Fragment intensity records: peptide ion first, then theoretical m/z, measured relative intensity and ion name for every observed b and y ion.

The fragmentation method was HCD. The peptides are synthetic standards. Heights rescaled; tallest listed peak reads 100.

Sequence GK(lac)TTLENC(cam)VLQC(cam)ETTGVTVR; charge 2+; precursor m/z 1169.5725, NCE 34
175.12 100 y1
258.14 68 b2
359.19 39 b3
375.24 65 y3
531.32 43 y5
733.42 29 y7
862.46 28 y8

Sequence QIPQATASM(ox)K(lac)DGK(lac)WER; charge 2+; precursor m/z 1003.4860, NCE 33
175.12 79 y1
242.15 12 b2
304.16 20 y2
339.20 6 b3
490.24 22 y3
690.36 7 y4
747.38 100 y5
862.41 36 y6
882.91 48 y14++
944.45 6 b9
1062.52 34 y7
1209.56 18 y8
1296.59 57 y9
1367.63 35 y10
1468.67 39 y11
1539.71 43 y12
1667.77 6 y13
1764.82 31 y14

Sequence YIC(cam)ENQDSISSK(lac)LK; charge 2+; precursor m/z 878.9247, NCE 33
147.11 21 y1
260.20 20 y2
277.15 23 b2
460.31 17 y3
547.34 31 y4
634.38 100 y5
747.46 31 y6
1320.66 34 y11

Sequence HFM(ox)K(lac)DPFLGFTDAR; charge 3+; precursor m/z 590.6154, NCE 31
175.12 29 y1
246.16 64 y2
285.13 13 b2
316.65 1 b4++
361.18 6 y3
374.16 28 b5++
390.21 10 y7++
422.69 18 b6++
432.17 5 b3
462.23 11 y4
496.22 11 b7++
552.76 2 b8++
609.30 24 y5
632.29 7 b4
654.81 1 b10++
666.32 100 y6
743.36 2 y12++
747.31 54 b5
779.40 49 y7
844.37 18 b6
926.47 8 y8
991.43 28 b7
1023.53 5 y9
1104.52 4 b8
1161.54 1 b9

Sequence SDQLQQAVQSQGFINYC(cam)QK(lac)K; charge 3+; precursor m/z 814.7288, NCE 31
147.11 100 y1
203.07 4 b2
331.12 38 b3
347.23 44 y2
444.21 14 b4
456.72 3 y6++
475.29 7 y3
572.27 28 b5
679.33 1 y10++
700.33 1 b6
771.36 20 b7
786.88 11 y12++
798.38 19 y5
870.43 16 b8
871.93 10 y14++
1085.52 26 b10
1172.58 5 y8
1213.58 16 b11
1229.60 2 y9
1572.75 20 y12